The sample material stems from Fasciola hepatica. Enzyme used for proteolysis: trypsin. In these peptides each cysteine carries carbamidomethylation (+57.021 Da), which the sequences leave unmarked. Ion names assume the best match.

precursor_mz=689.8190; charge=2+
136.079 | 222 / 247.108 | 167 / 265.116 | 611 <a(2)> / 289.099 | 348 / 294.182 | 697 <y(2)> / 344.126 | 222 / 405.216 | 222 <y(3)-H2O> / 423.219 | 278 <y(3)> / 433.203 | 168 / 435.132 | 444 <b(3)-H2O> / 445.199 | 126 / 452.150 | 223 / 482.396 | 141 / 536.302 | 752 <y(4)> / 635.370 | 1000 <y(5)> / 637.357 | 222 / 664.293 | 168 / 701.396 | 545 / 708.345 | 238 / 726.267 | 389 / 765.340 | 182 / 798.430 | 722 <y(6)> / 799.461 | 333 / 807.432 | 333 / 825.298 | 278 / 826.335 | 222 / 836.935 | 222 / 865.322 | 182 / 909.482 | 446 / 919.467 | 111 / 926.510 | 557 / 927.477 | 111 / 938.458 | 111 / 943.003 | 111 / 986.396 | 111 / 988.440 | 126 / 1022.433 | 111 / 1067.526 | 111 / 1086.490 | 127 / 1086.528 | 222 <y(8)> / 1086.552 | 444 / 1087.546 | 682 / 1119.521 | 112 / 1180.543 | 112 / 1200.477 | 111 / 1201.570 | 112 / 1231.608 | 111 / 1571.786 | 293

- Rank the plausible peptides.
  - EYCQYVLEFK, secure

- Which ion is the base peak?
  The identity of the m/z 635.370 peak is y(5): the last 5 residues (VLEFK), charge 1+.

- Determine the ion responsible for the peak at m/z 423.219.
  The identity of the m/z 423.219 peak is y(3): the last 3 residues (EFK), charge 1+.

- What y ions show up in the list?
  y2, y3, y4, y5, y6 and y8.